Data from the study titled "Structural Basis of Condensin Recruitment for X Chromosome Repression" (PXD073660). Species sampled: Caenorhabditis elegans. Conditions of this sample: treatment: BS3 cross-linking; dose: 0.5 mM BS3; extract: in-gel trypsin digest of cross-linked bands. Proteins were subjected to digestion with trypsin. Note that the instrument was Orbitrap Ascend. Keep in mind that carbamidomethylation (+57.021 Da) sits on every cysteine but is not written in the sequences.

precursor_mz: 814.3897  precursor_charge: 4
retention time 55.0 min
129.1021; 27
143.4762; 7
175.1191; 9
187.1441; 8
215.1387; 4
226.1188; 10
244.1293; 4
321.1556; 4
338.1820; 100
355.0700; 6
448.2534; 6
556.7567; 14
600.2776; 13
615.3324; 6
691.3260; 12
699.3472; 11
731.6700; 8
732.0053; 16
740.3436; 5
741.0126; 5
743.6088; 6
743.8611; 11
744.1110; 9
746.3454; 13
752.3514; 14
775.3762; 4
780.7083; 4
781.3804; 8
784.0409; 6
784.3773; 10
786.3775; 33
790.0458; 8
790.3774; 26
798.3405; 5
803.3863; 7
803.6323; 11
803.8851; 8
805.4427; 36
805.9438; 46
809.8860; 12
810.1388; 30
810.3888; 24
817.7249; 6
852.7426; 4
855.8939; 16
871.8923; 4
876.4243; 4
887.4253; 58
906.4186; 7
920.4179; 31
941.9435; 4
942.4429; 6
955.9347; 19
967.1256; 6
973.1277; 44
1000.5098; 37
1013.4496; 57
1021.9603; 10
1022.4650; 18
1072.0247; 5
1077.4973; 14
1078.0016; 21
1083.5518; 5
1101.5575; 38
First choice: [+26.0157]-AADDRNETGRPATPTMEADKTLTSVFDYR (very weak)
Observed mass: 3253.530 Da
Matched peaks: {"175.1191": "y1+", "338.1820": "y2+", "600.2776": "y4+", "699.3472": "y5+", "786.3775": "y6+", "887.4253": "y7+", "1000.5098": "y8+", "1101.5575": "y9+", "615.3324": "y10++", "1072.0247": "y19++", "743.6088": "y26++++", "798.3405": "b7+", "556.7567": "b10++", "691.3260": "b13++", "790.3774": "b15++", "855.8939": "b16++", "920.4179": "b17++", "955.9347": "b18++", "1013.4496": "b19++", "1077.4973": "b20++", "752.3514": "b21+++", "790.0458": "b22+++", "852.7426": "b24+++", "973.1277": "b27+++", "321.1556": "y2-NH3+", "1083.5518": "y9-H2O+", "809.8860": "precursor-H2O++++", "810.1388": "precursor-NH3++++", "187.1441": "internal-TL-CO", "215.1387": "internal-TL", "244.1293": "internal-DK", "743.8611": "y26++++ isotope", "744.1110": "y26++++ 2nd isotope", "810.3888": "precursor-NH3++++ isotope", "1078.0016": "b20++ isotope"}